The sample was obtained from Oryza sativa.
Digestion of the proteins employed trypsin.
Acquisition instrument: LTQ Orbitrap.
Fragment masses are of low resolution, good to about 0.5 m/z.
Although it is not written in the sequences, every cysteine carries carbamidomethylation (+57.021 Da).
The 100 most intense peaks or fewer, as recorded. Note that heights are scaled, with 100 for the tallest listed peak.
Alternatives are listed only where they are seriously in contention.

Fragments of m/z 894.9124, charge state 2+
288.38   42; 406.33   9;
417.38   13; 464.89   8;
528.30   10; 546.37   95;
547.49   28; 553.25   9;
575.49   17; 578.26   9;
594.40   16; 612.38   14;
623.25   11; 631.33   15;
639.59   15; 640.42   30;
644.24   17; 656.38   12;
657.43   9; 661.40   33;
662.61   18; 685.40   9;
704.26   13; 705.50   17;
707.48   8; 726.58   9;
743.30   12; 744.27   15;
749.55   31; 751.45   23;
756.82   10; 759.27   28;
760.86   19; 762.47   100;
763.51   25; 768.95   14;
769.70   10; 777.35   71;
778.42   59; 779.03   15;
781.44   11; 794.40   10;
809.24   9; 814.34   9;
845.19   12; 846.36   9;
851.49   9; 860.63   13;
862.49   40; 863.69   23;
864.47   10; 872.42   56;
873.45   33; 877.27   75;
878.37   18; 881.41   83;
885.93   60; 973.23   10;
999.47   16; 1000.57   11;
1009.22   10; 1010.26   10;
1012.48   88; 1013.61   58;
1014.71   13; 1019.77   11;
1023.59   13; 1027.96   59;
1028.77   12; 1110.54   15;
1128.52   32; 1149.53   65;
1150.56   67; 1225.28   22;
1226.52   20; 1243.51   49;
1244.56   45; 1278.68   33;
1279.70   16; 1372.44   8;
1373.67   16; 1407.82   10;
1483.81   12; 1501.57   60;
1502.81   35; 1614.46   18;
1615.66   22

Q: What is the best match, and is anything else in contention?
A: SFFEEHLHTDEEIR (high, 99%)

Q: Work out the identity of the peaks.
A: 288.38: y2+, 417.38: y3+, 528.30: y4-H2O+, 546.37: y4+, 547.49: y4+ 13C, 575.49: y9++, 612.38: a5+, 640.42: b5+, 661.40: y5+, 759.27: b6-H2O+, 762.47: y6+, 763.51: y6+ 13C, 777.35: b6+, 851.49: y13++, 872.42: b7-H2O+, 873.45: b7-H2O+ 13C, 885.93: prec-H2O++, 1012.48: y8+, 1013.61: y8+ 13C, 1110.54: b9-H2O+, 1128.52: b9+, 1149.53: y9+, 1243.51: b10+, 1244.56: b10+ 13C, 1278.68: y10+, 1279.70: y10+ 13C, 1407.82: y11+, 1483.81: b12-H2O+, 1501.57: b12+

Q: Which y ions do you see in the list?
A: y2, y3, y4, y5, y6, y8, y9, y10, y11 and y13.

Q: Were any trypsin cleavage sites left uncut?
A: Zero.

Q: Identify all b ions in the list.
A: b5, b6, b9, b10 and b12.